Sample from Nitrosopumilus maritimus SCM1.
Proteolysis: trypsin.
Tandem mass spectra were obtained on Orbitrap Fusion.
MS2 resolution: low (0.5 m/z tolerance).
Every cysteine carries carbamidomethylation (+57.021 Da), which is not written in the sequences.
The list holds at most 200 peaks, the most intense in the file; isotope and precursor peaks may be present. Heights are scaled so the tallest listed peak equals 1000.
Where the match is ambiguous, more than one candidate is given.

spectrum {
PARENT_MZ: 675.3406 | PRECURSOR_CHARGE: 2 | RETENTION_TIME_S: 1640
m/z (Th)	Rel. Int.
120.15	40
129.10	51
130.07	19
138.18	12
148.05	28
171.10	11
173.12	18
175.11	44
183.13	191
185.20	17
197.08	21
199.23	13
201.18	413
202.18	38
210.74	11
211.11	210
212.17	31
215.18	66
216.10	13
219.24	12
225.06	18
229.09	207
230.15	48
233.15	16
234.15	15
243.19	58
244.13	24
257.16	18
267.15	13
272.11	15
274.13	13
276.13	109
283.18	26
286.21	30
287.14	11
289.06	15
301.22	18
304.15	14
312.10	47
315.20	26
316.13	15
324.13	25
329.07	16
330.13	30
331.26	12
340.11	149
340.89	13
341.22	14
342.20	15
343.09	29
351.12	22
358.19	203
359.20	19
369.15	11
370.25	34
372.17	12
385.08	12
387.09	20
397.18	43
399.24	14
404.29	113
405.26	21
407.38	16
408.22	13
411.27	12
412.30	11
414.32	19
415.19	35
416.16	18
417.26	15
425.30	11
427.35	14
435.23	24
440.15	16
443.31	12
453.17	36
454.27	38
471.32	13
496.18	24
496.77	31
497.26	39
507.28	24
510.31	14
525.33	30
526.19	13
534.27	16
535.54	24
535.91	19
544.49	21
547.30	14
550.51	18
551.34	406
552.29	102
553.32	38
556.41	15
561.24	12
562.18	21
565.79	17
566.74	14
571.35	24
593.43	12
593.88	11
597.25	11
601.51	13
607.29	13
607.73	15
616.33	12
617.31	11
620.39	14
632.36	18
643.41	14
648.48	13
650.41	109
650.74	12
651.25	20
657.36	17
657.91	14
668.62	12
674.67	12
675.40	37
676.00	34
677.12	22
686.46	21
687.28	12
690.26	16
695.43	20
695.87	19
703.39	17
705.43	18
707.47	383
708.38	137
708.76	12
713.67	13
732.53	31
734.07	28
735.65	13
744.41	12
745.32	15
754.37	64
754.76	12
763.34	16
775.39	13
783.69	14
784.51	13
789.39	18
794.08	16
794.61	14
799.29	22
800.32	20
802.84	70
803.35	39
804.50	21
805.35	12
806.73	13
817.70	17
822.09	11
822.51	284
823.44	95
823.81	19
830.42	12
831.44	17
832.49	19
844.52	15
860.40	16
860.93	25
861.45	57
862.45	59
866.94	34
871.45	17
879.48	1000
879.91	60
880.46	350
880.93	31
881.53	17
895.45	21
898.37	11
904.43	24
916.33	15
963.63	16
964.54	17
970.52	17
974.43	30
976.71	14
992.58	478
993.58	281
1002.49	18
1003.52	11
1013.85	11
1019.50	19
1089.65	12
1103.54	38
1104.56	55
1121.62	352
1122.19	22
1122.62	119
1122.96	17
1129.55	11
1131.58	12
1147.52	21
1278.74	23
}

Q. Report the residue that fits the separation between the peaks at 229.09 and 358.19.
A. The distance between the peaks is 129.10, which fits the residue mass of glutamate (E), 129.04.

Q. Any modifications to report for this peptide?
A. No reportable modification.

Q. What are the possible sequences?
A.
  EVELGDGVFQTR (near certain, 99%)

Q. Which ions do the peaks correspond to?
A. y1 at 175.11 | y2 at 276.13 | y3 at 404.29 | y4 at 551.34 | y5 at 650.41 | y6 at 707.47 | y7 at 822.51 | y8 at 879.48 | y9 at 992.58 | y9^2+ at 496.77 | y10 at 1121.62 | b2 at 229.09 | b3 at 358.19 | y8-18 at 861.45 | y8-17 at 862.45 | y10-18 at 1103.54 | y10-17 at 1104.56 | b2-18 at 211.11 | b3-18 at 340.11 | a2 at 201.18 | a3 at 330.13 | F immonium at 120.15 | b3 isotope at 359.20 | y3 isotope at 405.26 | y4 isotope at 552.29 | y6 isotope at 708.38 | y7 isotope at 823.44 | y9 isotope at 993.58